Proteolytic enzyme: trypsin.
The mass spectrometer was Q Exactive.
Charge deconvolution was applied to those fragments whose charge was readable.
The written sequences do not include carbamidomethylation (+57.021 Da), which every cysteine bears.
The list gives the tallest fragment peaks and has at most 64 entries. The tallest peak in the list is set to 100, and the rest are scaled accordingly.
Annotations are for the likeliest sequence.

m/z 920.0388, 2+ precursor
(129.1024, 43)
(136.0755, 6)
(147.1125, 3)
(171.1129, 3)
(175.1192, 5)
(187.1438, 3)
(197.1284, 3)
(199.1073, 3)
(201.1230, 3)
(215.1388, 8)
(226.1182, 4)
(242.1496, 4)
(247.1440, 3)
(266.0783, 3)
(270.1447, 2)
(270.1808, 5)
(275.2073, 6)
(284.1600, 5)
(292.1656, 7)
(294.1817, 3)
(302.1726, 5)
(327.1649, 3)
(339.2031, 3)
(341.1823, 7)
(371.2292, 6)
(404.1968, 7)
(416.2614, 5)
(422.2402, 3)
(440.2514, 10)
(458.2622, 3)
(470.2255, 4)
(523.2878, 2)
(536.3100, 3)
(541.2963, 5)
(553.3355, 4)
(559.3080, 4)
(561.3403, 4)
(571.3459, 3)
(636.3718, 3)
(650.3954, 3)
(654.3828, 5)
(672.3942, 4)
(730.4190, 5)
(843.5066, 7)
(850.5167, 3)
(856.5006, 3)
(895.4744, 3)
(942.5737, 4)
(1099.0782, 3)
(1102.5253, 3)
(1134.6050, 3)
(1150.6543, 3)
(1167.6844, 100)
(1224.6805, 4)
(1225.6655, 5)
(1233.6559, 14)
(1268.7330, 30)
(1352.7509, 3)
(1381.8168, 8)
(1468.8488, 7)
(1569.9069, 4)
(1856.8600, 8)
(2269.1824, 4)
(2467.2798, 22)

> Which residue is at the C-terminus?
Residue: arginine (R).

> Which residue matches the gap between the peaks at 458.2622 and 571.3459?
The gap equals 113.0837 and corresponds to leucine or isoleucine (L/I), which has a residue mass of 113.0841.

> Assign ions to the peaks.
  175.1192 y1
  416.2614 y3
  730.4190 y6
  843.5066 y7
  942.5737 y8
  1167.6844 y10
  1268.7330 y11
  1381.8168 y12
  1468.8488 y13
  1569.9069 y14
  270.1808 b3
  371.2292 b4
  458.2622 b5
  571.3459 b6
  672.3942 b7
  1150.6543 y10-NH3
  440.2514 b5-H2O
  553.3355 b6-H2O
  654.3828 b7-H2O
  129.1024 a2
  171.1129 internal TP-CO
  187.1438 internal IT-CO
  197.1284 internal IT-H2O
  199.1073 internal TP
  201.1230 internal SL
  215.1388 internal IT
  226.1182 internal PQ
  242.1496 internal LQ
  284.1600 internal ITS-H2O
  302.1726 internal ITS
  327.1649 internal TPQ

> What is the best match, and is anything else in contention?
GVITSLTPQVLNTVLQR
Probability: 99%

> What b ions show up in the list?
b3, b4, b5, b6 and b7.

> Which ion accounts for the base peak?
The identity of the m/z 1167.6844 peak is y10: the last 10 residues (PQVLNTVLQR), charge 1+.

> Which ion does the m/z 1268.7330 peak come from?
m/z: 1268.7330 | Ion: y11 | Description: the last 11 residues (TPQVLNTVLQR), charge 1+

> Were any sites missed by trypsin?
None present.